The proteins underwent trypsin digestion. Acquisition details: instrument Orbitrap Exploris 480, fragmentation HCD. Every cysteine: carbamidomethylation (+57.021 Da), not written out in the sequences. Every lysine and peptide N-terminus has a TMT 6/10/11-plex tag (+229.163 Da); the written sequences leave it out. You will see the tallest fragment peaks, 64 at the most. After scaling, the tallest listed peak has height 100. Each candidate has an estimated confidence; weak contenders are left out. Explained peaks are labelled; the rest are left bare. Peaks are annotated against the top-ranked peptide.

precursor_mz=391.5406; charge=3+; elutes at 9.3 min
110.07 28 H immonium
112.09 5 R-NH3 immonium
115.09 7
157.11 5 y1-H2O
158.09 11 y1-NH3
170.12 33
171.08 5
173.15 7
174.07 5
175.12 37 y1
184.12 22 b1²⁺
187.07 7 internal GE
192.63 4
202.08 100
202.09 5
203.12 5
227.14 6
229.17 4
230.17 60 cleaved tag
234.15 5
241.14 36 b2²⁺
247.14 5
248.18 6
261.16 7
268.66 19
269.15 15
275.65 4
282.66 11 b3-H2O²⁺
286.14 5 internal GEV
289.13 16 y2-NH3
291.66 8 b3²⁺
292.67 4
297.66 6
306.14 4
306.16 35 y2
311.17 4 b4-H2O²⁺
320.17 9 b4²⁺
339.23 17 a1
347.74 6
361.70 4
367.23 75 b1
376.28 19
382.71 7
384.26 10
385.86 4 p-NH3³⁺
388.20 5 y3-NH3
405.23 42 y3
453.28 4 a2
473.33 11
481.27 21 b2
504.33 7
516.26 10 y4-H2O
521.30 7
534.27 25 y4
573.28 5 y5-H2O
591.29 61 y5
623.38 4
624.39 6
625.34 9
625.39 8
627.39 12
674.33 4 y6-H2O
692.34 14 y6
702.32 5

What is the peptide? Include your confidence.
HNTGEVMR
P(correct): 99%

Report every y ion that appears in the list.
y1, y2, y3, y4, y5 and y6.

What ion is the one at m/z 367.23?
m/z 367.23 represents b1, namely the first residue (H), charge 1+.